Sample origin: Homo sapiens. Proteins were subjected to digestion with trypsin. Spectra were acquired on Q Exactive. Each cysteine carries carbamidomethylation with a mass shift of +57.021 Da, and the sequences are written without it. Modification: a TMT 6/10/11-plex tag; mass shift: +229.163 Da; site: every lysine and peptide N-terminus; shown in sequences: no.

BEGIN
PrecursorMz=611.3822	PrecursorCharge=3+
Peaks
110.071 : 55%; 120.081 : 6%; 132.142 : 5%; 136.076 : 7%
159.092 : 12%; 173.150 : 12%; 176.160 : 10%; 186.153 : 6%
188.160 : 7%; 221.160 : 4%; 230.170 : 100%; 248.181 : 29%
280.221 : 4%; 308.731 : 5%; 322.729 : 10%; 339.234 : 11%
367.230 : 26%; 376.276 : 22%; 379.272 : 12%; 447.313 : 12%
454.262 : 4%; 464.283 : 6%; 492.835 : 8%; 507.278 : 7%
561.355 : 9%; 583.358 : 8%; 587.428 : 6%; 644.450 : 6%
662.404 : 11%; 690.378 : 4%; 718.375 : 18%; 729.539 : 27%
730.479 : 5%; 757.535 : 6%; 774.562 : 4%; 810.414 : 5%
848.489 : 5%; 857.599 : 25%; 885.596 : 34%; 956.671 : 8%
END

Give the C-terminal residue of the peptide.
Lysine (K)

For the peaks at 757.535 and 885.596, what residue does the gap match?
The residue mass of glutamine (Q) is 128.059, which matches the gap of 128.061.

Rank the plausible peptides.
KGIQVWTNAK
Estimated probability: 99%

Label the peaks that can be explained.
- 159.09: imm W
- 230.17: cleaved tag
- 322.73: b2^2+
- 376.28: y1
- 379.27: b3^2+
- 447.31: y2
- 492.84: b5^2+
- 561.36: y3
- 587.43: b1
- 644.45: b2
- 662.40: y4
- 729.54: a3
- 757.54: b3
- 848.49: y5
- 857.60: a4
- 885.60: b4